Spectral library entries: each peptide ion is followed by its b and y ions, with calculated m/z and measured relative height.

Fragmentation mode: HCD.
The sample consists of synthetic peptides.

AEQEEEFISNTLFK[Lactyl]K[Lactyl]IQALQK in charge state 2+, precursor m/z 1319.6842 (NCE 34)
mass_to_charge=147.113; intensity=284; label=y1+ / mass_to_charge=201.087; intensity=620; label=b2+ / mass_to_charge=275.171; intensity=311; label=y2+ / mass_to_charge=329.146; intensity=296; label=b3+ / mass_to_charge=388.255; intensity=541; label=y3+ /
mass_to_charge=458.188; intensity=347; label=b4+ / mass_to_charge=459.293; intensity=497; label=y4+ / mass_to_charge=587.231; intensity=346; label=b5+ / mass_to_charge=587.351; intensity=999; label=y5+ / mass_to_charge=700.435; intensity=960; label=y6+ /
mass_to_charge=716.273; intensity=416; label=b6+ / mass_to_charge=863.342; intensity=270; label=b7+ / mass_to_charge=900.551; intensity=842; label=y7+ / mass_to_charge=1100.667; intensity=469; label=y8+

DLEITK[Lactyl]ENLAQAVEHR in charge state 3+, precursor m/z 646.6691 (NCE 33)
mass_to_charge=175.119; intensity=449; label=y1+ / mass_to_charge=229.118; intensity=999; label=b2+ / mass_to_charge=312.178; intensity=403; label=y2+ / mass_to_charge=358.161; intensity=506; label=b3+ / mass_to_charge=370.196; intensity=22; label=y6++ /
mass_to_charge=441.220; intensity=369; label=y3+ / mass_to_charge=462.257; intensity=38; label=y8++ / mass_to_charge=540.289; intensity=249; label=y4+ / mass_to_charge=572.293; intensity=29; label=b5+ / mass_to_charge=583.799; intensity=139; label=y10++ /
mass_to_charge=611.326; intensity=459; label=y5+ / mass_to_charge=683.857; intensity=166; label=y11++ / mass_to_charge=734.381; intensity=475; label=y12++ / mass_to_charge=739.385; intensity=508; label=y6+ / mass_to_charge=790.923; intensity=148; label=y13++ /
mass_to_charge=810.422; intensity=718; label=y7+ / mass_to_charge=855.444; intensity=78; label=y14++ / mass_to_charge=882.444; intensity=51; label=b15++ / mass_to_charge=923.506; intensity=259; label=y8+ / mass_to_charge=1037.549; intensity=525; label=y9+ /
mass_to_charge=1166.591; intensity=590; label=y10+ / mass_to_charge=1366.707; intensity=101; label=y11+ / mass_to_charge=1467.755; intensity=32; label=y12+

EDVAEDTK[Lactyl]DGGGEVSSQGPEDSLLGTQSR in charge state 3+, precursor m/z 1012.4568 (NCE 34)
mass_to_charge=175.119; intensity=999; label=y1+ / mass_to_charge=245.077; intensity=314; label=b2+ / mass_to_charge=548.279; intensity=675; label=y5+ / mass_to_charge=661.363; intensity=316; label=y6+ / mass_to_charge=861.479; intensity=402; label=y8+ /
mass_to_charge=976.506; intensity=212; label=y9+ / mass_to_charge=1202.601; intensity=330; label=y11+ / mass_to_charge=1259.623; intensity=567; label=y12+ / mass_to_charge=1387.610; intensity=483; label=b27++

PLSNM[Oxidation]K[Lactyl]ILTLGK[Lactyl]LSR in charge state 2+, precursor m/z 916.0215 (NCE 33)
mass_to_charge=175.119; intensity=105; label=y1+ / mass_to_charge=211.144; intensity=190; label=b2+ / mass_to_charge=262.151; intensity=87; label=y2+ / mass_to_charge=298.176; intensity=118; label=b3+ / mass_to_charge=375.235; intensity=97; label=y3+ /
mass_to_charge=412.219; intensity=99; label=b4+ / mass_to_charge=559.254; intensity=82; label=b5+ / mass_to_charge=575.351; intensity=54; label=y4+ / mass_to_charge=632.373; intensity=404; label=y5+ / mass_to_charge=710.416; intensity=16; label=y11++ /
mass_to_charge=745.457; intensity=268; label=y6+ / mass_to_charge=759.371; intensity=96; label=b6+ / mass_to_charge=846.504; intensity=561; label=y7+ / mass_to_charge=872.455; intensity=89; label=b7+ / mass_to_charge=959.588; intensity=999; label=y8+ /
mass_to_charge=985.539; intensity=45; label=b8+ / mass_to_charge=1072.672; intensity=632; label=y9+ / mass_to_charge=1199.670; intensity=14; label=b10+ / mass_to_charge=1272.789; intensity=394; label=y10+ / mass_to_charge=1419.824; intensity=47; label=y11+ /
mass_to_charge=1533.867; intensity=61; label=y12+ / mass_to_charge=1620.899; intensity=119; label=y13+